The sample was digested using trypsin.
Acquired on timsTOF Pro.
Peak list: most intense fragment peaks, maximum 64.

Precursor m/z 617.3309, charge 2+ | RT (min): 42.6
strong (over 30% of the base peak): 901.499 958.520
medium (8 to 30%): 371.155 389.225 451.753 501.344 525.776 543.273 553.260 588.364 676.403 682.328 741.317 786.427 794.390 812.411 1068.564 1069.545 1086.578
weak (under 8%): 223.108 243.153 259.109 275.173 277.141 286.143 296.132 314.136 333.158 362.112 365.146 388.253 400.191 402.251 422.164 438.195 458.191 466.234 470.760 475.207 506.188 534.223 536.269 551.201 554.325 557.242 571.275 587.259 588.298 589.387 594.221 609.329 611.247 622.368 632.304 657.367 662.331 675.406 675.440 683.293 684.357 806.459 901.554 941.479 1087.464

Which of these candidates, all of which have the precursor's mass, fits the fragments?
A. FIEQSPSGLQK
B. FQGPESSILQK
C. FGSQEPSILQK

The answer is B, FQGPESSILQK. Matches (b and y ions) = 3 for A, 9 for B and 5 for C.

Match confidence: confident
Annotated peaks:
275.173 → y2
388.253 → y3
501.344 → y4
588.364 → y5
675.406 → y6
901.499 → y8
958.520 → y9
1086.578 → y10
333.158 → b3
786.427 → y7-H2O
470.760 → y9-H2O^2
1068.564 → y10-H2O
259.109 → b2-NH3
941.479 → b9-H2O
1069.545 → b10-H2O
314.136 → internal PES
371.155 → internal GPES